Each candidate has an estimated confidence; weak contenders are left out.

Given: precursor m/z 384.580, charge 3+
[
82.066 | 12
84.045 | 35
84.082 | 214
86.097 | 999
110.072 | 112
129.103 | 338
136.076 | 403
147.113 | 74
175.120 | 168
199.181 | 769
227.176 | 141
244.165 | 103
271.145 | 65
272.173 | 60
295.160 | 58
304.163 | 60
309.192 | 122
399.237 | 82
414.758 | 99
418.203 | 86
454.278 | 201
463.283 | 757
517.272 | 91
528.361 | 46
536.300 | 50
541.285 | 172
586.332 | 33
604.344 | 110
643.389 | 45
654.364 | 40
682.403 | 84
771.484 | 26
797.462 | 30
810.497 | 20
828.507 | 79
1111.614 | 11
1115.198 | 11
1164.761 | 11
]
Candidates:
1. LLPGKDRKPK, confident, 99%
PTMs: none | Theoretical neutral mass: 1150.7186 Da | Share of listed intensity explained: 71% | Bond coverage: 7 of 9 | Organism: Mus musculus | Precursor neutral mass: 1150.718 Da | Order not shown by the fragments: R7-K8
Labelled peaks: 84.082 = immonium K-17; 86.097 = immonium L/I; 129.103 = y1-18; 147.113 = y1; 199.181 = a2; 227.176 = b2; 244.165 = y2; 309.192 = y8(3+); 414.758 = y7(2+); 454.278 = y8-18(2+); 463.283 = y8(2+); 528.361 = y4; 643.389 = y5; 682.403 = PGKDRK internal; 771.484 = y6; 810.497 = y7-18; 828.507 = y7

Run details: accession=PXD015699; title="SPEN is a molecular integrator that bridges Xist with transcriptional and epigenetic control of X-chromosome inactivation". The sample material stems from Mus musculus. The sample: material: nuclear extract; extract: GFP-trap immunoprecipitate. Digested with trypsin. The mass spectrometer used was Q Exactive HF-X, with HCD as the fragmentation method.